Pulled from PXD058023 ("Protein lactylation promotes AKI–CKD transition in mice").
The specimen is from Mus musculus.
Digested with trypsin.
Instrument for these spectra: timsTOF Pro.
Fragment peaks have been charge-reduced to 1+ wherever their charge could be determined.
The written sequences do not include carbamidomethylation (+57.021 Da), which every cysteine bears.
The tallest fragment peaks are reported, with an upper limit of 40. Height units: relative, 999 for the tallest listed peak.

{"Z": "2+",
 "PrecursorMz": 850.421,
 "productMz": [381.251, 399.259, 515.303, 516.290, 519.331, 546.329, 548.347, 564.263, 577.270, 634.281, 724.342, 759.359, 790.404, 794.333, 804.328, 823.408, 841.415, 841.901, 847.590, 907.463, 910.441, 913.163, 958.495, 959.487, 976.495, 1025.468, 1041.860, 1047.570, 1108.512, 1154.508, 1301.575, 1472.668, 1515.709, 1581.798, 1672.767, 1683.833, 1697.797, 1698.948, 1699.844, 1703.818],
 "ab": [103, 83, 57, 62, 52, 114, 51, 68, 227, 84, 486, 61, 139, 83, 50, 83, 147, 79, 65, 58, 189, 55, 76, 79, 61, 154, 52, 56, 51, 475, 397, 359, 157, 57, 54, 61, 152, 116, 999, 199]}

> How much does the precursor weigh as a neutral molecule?
The calculation (m/z − 1.00728) × 2 returns 1698.827 Da.

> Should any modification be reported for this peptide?
None.

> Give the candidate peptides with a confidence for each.
ALTLFEDSVFWTDR - 99%

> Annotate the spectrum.
| m/z | ion |
|---|---|
| 724.342 | y5 |
| 1154.508 | y9 |
| 1301.575 | y10 |
| 577.270 | y4 |
| 910.441 | y7 |
| 1515.709 | y12 |
| 1025.468 | y8 |
| 841.415 | precursor-H2O^2 |
| 790.404 | b7 |
| 546.329 | b5 |
| 381.251 | b4-H2O |
| 823.408 | y6 |
| 399.259 | b4 |
| 841.901 | precursor-NH3^2 |
| 958.495 | b9-H2O |
| 976.495 | b9 |